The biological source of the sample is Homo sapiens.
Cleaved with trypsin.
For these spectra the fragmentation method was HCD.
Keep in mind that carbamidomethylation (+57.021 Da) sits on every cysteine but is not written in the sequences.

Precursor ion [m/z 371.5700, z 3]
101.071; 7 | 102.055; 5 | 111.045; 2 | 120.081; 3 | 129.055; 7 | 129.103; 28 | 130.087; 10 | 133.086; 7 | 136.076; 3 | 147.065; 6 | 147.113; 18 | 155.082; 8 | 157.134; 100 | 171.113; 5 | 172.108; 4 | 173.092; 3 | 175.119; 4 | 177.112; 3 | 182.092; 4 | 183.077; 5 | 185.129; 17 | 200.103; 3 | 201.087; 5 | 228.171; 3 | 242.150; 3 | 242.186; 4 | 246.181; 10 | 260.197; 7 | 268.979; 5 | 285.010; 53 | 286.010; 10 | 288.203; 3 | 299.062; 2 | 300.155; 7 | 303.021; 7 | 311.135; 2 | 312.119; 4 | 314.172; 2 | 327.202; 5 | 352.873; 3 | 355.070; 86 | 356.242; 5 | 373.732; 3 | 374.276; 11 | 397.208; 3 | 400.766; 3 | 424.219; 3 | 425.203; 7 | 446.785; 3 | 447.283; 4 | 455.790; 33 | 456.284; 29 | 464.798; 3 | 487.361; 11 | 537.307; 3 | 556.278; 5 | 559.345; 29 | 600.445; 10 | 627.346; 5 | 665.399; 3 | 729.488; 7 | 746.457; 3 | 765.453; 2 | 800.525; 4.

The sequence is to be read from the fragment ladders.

Precursor at m/z 371.5700 and 3+, hence neutral mass 1111.688 Da.

We read the y series from the C-terminus, starting from water plus a proton (19.018):
y1 147.113: +128.095 = K
y2 246.181: +99.068 = V
y3 374.276: +128.095 = K
y4 487.361: +113.085 = L/I
y5 600.445: +113.084 = L/I
y6 729.488: +129.043 = E
y7 800.525: +71.037 = A
Gap from the last y ion to MH+: 312.17 = residues left unassigned

From these steps alone: <312.17>AELLKVK. Leu and Ile weigh the same, so both are written L.

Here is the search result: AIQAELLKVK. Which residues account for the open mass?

AIQ weighs 312.180, for the gap of 312.17.
Its calculated mass is 1111.696 Da, and the precursor gives 1111.688.

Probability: 90%
Peak labels: 157.134 is a2 | 455.790 is y8-H2O 2+ | 456.284 is y8-NH3 2+ | 129.103 is y1-H2O | 147.113 is y1 | 185.129 is b2 | 374.276 is y3 | 487.361 is y4 | 600.445 is y5 | 246.181 is y2 | 130.087 is y1-NH3 | 729.488 is y6 | 101.071 is Imm-Q | 183.077 is internal AE-H2O | 356.242 is y6-H2O 2+ | 102.055 is Imm-E | 201.087 is internal AE | 800.525 is y7 | 242.186 is internal LK | 172.108 is internal QA-CO | 464.798 is y8 2+ | 200.103 is internal QA | 400.766 is y7 2+ | 228.171 is y2-H2O | 173.092 is internal AE-CO | 242.150 is internal IQ | 314.172 is internal AEL